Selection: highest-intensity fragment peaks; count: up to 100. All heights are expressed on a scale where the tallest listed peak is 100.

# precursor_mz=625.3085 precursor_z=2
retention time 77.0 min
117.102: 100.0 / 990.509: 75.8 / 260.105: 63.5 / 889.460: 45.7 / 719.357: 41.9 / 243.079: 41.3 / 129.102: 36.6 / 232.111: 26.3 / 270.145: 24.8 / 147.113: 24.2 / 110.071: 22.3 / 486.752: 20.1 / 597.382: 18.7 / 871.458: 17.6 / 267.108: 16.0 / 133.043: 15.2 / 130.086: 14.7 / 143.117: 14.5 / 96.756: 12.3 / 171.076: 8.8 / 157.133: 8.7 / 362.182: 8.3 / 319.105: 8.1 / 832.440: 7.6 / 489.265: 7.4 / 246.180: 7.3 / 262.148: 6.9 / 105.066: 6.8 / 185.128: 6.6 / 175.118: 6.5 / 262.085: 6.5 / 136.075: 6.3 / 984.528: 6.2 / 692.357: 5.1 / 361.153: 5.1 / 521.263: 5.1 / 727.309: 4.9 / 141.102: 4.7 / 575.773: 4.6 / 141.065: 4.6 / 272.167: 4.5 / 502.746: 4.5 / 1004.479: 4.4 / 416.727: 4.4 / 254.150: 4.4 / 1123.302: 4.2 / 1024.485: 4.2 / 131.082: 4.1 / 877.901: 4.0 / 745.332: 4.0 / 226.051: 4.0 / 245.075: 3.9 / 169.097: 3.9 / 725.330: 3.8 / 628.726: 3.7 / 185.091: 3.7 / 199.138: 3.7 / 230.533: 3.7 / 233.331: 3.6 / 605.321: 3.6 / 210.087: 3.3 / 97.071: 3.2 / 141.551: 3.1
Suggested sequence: VC[Carbamidomethyl]TGITENEVK - 99%
Modifications: carbamidomethylation on C2 | Formula: C51H88N14O20S | Monoisotopic mass: 1248.6020 Da | Precursor mass error: +0.4 ppm | Cleavages seen: 8 of 10 | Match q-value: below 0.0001 | Protein match: Mitochondrial-processing peptidase subunit beta (TRIADDRAFT_63547, B3RIC4) | Position in protein: 372-382 | Neutral mass: 1248.602 Da | Order taken from the database: T6-E7, N8-E9
Peak assignments: y1-18 (129.102), y1-17 (130.086), imm(C(cam)) (133.043), y1 (147.113), a2 (232.111), y2 (246.180), b2 (260.105), internal C[Carbamidomethyl]T (262.085), internal C[Carbamidomethyl]TG (319.105), b3 (361.153), y7(2+) (416.727), y9-18(2+) (486.752), y4 (489.265), y10(2+) (575.773), y6 (719.357), y7 (832.440), y8-18 (871.458), y8 (889.460), y9 (990.509)

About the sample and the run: Origin (species): Trichoplax sp. H2. Recorded for this sample: material: whole animals. Peptides were generated by digestion with trypsin. Measured on Q Exactive (HCD).